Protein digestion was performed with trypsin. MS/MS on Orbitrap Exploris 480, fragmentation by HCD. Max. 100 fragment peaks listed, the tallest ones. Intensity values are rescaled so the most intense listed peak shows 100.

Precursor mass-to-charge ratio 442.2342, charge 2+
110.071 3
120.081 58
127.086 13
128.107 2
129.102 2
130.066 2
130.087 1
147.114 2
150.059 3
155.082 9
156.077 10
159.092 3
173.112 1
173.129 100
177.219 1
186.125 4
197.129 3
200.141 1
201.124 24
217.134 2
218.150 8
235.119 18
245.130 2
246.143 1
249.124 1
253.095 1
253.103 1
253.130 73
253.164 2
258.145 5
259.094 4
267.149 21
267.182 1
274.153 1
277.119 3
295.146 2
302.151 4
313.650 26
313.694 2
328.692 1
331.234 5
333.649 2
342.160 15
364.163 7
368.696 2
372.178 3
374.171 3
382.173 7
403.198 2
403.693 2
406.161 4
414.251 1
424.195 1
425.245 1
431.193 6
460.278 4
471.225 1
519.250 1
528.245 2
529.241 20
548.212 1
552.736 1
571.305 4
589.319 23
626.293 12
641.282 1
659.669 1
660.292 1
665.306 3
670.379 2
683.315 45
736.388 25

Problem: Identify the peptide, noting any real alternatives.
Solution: FFEEIAK
Reliability: confident
Could also be: none

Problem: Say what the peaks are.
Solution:
* 120.081 = Imm-F
* 129.102 = y_1-H2O+
* 130.087 = y_1-NH3+
* 147.114 = y_1+
* 200.141 = y_2-H2O+
* 201.124 = y_2-NH3+
* 218.150 = y_2+
* 267.149 = a_2+
* 295.146 = b_2+
* 331.234 = y_3+
* 368.696 = y_6++
* 372.178 = internal-EEI
* 406.161 = internal-FEE
* 460.278 = y_4+
* 571.305 = y_5-H2O+
* 589.319 = y_5+
* 736.388 = y_6+

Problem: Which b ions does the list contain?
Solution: b2.

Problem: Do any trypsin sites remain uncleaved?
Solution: None.

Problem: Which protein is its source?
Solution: methylmalonyl-CoA mutase (SAMN02745218_00349, A0A1M4TY95, Desulfofundulus australicus), residues 293 to 299; it is shared, with other genes numbering 5.